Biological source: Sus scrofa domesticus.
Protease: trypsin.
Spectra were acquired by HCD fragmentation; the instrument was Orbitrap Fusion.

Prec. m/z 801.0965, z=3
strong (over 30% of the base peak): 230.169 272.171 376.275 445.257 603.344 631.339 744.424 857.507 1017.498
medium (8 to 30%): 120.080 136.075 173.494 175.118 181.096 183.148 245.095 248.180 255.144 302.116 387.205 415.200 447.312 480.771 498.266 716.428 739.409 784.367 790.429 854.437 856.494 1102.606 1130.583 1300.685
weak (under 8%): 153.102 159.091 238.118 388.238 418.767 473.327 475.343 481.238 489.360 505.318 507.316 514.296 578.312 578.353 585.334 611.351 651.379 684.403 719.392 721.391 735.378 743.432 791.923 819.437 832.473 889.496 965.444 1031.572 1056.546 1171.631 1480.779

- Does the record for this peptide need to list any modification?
  Yes (a TMT 6/10/11-plex tag on the N-terminus and oxidation on M8).

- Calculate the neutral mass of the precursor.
  Evaluating 3 × (m/z − 1.00728) gives 2400.268 Da.

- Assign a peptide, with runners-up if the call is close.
  (tmt)-SAGWIIPM(ox)GLLYDQLPEPR, confident, 99%

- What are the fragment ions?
  744.424 → b(5)
631.339 → b(4)
857.507 → b(6)
272.171 → y(2)
230.169 → cleaved tag
1017.498 → y(8)
445.257 → b(3)
603.344 → a(4)
739.409 → y(6)
302.116 → int. PM(ox)G
498.266 → y(4)
245.095 → int. PM(ox)
136.075 → immonium Y
1130.583 → y(9)
175.118 → y(1)
854.437 → y(7)
716.428 → a(5)
255.144 → y(2)-NH3
415.200 → int. IPM(ox)G
1300.685 → y(11)
611.351 → y(5)
388.238 → b(2)
1480.779 → y(13)-CH4SO
159.091 → immonium W
481.238 → y(4)-NH3
721.391 → y(6)-H2O

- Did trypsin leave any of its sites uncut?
  None.

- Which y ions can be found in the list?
  y1, y2, y4, y5, y6, y7, y8, y9 and y11.